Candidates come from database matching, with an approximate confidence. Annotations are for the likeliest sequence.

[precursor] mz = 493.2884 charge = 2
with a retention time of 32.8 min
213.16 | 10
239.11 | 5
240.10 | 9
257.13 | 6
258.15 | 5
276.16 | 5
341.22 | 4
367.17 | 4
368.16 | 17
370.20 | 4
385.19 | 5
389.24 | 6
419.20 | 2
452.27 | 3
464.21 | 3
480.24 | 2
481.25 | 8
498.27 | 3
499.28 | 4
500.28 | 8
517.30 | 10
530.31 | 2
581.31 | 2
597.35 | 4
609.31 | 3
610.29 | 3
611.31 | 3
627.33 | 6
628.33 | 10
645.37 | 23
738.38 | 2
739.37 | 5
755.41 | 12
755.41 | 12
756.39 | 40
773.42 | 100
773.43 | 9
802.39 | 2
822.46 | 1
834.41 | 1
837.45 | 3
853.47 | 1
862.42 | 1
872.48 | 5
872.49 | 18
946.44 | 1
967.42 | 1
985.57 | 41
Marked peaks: 213.16 -> b2, 276.16 -> y2, 341.22 -> b3, 385.19 -> internal QQQ, 389.24 -> y3, 498.27 -> internal QQQL, 499.28 -> y4-H2O, 500.28 -> y4-NH3, 517.30 -> y4, 628.33 -> y5-NH3, 645.37 -> y5, 755.41 -> y6-H2O, 756.39 -> y6-NH3, 773.42 -> y6, 872.48 -> y7, 985.57 -> prec
Sequence: LVQQQLEK (prob. 0.99)
Modified residues: none; Molecular formula: C43H76N12O14; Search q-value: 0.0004; Measured neutral mass: 984.562 Da; Order not fixed by the main ion series: E7-K8

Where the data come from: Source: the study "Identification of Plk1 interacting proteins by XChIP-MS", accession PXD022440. Derived from Xenopus laevis. Sample conditions: material: chromatin immunoprecipitate from sperm nuclei replicated in egg extract; extract: formaldehyde cross-linked chromatin immunoprecipitation, in-gel tryptic digest. The protein sample was treated with trypsin for digestion. Recorded on TripleTOF 4600.